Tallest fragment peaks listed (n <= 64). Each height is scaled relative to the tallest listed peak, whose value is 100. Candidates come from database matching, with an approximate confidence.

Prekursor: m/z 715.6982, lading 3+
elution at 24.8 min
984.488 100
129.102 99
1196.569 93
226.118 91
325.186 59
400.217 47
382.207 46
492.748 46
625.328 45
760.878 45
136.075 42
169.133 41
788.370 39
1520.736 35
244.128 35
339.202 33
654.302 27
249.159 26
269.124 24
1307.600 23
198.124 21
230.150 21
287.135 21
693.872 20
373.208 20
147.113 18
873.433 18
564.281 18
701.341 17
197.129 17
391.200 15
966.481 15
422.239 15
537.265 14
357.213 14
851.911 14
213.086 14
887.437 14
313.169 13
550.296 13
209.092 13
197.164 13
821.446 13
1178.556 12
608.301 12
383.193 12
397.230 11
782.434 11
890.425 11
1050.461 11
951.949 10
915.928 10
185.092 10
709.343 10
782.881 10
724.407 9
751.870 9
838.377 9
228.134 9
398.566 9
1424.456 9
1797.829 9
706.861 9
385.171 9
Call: (carb)-DKLPQPVQPDPVSHC(cam)KEK
Certainty: very strong, 99%
Modified residues: carbamylation on the N-terminus and carbamidomethylation on C15; Elemental formula: C92H149N27O30S; Matched intensity: 77%; Cleavages seen: 11 of 17; From protein: Integrin beta-1 (ITGB1, P05556); Residues: 677-694
Ion assignments: {"984.488": "y8+", "129.102": "y1-H2O+", "1196.569": "y10+", "226.118": "int(PQ)", "325.186": "int(QPV)", "400.217": "b3+", "382.207": "b3-H2O+", "492.748": "y8++", "625.328": "b5+", "760.878": "y13++", "169.133": "int(PV-CO)", "788.370": "y6+", "1520.736": "y13+", "339.202": "int(LPQ)", "654.302": "y11-NH3++", "269.124": "b2-H2O+", "1307.600": "y11-NH3+", "198.124": "int(PQ-CO)", "287.135": "b2+", "147.113": "y1+", "873.433": "y15++", "564.281": "y4+", "701.341": "y5+", "197.129": "int(PV)", "966.481": "y8-H2O+", "422.239": "int(PQPV)", "537.265": "int(PVQPD)", "213.086": "int(PD)", "887.437": "y7+", "313.169": "b5++", "550.296": "int(PQPVQ)", "821.446": "b7+", "1178.556": "y10-H2O+", "608.301": "b5-NH3+", "383.193": "b3-NH3+", "185.092": "int(PD-CO)", "709.343": "int(PVSHC(cam)K)", "782.881": "b14-NH3++", "751.870": "y13-H2O++", "228.134": "int(VQ)"}

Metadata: Source species: Homo sapiens. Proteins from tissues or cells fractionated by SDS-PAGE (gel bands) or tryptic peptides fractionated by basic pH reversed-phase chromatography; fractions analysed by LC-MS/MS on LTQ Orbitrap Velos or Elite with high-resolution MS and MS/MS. The sample: clinical group: histologically normal; time: fetal; material: testis; extract: basic reversed-phase peptide fractionation; method: basic reversed-phase fractionation, LTQ Orbitrap Elite; fraction: 27. Peptides were generated by digestion with trypsin. The technique used to fragment the peptides was HCD.